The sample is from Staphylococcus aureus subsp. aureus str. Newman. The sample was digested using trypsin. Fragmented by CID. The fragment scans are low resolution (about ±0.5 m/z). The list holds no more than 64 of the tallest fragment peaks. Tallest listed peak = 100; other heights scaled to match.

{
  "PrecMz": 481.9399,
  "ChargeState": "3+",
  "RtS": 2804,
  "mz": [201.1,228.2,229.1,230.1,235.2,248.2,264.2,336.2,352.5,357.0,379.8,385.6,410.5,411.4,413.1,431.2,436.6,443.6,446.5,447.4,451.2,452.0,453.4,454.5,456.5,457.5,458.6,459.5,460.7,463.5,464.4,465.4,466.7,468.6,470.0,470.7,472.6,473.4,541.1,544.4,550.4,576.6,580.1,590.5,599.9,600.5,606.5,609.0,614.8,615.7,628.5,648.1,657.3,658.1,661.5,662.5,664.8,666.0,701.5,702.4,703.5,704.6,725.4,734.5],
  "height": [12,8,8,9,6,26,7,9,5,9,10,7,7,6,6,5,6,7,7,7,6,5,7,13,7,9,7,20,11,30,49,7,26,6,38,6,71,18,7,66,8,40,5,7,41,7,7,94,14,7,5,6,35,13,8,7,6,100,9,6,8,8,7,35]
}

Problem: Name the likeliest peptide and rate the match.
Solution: INEPGTIIETTKK
How sure: 90%

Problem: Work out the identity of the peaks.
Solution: 544.4: y10++ | 609.0: y11++ | 666.0: y12++ | 228.2: b2 | 357.0: b3 | 725.4: b7 | 576.6: b11-H2O++

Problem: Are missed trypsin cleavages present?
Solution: Yes, 1: after K12.